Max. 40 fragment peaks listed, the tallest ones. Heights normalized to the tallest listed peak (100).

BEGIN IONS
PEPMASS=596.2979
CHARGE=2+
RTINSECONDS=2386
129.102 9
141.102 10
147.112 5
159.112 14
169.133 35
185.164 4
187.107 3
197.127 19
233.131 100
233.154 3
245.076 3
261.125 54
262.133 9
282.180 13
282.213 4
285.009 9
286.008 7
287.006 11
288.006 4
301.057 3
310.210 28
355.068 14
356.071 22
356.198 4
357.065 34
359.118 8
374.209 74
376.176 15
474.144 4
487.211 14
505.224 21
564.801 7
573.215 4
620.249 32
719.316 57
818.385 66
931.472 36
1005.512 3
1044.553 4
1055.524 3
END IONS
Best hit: M[Oxidation]LIVVDENDK (confidence 99%)
Modifications: oxidation on M1 | Chemical formula: C50H86N12O19S | Theoretical neutral mass: 1190.5853 Da | Error: -3.4 ppm | Share of listed intensity explained: 70% | From protein: Isopentenyl-diphosphate delta-isomerase 2 (IDI2, Q9BXS1) | Neutral mass: 1190.581 Da
Fragment matches: 147.112 -> y(1); 505.224 -> y(4); 620.249 -> y(5); 719.316 -> y(6); 818.385 -> y(7); 931.472 -> y(8); 1044.553 -> y(9); 261.125 -> b(2); 374.209 -> b(3); 129.102 -> y(1)-H2O; 487.211 -> y(4)-H2O; 197.127 -> b(2)-CH4SO; 310.210 -> b(3)-CH4SO; 356.198 -> b(3)-H2O; 233.131 -> a(2); 245.076 -> DE internal; 359.118 -> DEN internal; 474.144 -> DEND internal

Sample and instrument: Sample origin: Homo sapiens. Precursor fragmentation: HCD.